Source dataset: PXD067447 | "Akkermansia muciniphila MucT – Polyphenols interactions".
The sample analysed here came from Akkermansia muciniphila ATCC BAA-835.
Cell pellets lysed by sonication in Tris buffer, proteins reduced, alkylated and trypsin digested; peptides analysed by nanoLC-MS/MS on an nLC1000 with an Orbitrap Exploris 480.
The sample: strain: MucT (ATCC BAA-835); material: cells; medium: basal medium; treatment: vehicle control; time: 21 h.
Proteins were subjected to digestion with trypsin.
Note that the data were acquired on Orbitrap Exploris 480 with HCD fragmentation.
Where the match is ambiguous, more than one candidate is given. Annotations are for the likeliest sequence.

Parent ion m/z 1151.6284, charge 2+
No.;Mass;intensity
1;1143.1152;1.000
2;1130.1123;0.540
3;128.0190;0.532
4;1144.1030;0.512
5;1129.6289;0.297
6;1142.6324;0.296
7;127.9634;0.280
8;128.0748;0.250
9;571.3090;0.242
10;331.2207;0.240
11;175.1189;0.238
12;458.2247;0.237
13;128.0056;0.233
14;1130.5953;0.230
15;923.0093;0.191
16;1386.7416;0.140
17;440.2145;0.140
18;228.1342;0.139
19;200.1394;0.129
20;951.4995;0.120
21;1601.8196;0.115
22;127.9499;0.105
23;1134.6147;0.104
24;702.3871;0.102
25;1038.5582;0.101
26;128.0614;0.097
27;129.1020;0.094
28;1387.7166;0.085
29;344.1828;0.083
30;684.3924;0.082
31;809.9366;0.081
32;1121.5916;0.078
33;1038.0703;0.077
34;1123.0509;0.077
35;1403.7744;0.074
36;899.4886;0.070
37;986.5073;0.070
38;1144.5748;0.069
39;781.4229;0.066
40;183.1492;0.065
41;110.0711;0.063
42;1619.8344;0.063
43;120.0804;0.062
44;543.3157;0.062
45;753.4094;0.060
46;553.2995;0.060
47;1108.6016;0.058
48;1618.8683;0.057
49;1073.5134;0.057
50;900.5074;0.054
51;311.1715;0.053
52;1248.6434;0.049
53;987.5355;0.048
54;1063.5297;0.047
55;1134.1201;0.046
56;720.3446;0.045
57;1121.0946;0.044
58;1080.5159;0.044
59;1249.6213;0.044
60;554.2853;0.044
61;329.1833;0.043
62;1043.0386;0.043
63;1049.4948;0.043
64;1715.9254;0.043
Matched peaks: 175.12 = y1+, 200.14 = a2+, 228.13 = b2+, 311.17 = b3-H2O+, 329.18 = b3+, 331.22 = y2+, 344.18 = internal-ITE, 440.21 = b4-H2O+, 458.22 = b4+, 543.32 = a5+, 553.30 = b5-H2O+, 554.29 = b5-NH3+, 571.31 = b5+, 684.39 = b6+, 702.39 = y11++, 720.34 = y5-NH3+, 781.42 = y13++, 809.94 = y14++, 899.49 = b9+, 923.01 = y16++, 951.50 = y7+, 987.54 = y17++, 1038.07 = y18++, 1063.53 = y8-NH3+, 1142.63 = p-H2O++, 1143.12 = p-NH3++, 1386.74 = y11-NH3+, 1403.77 = y11+, 1601.82 = y14-NH3+, 1618.87 = y14+
Candidate: NITELIGGTPLLELTNYERR - 99%
Mods: none
Precursor mass error: +4.1 ppm
Share of listed intensity explained: 48%
Backbone bonds with an ion: 10 of 19
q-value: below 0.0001
Protein: Cysteine synthase (Amuc_2014, B2UP53)
Observed mass: 2301.242 Da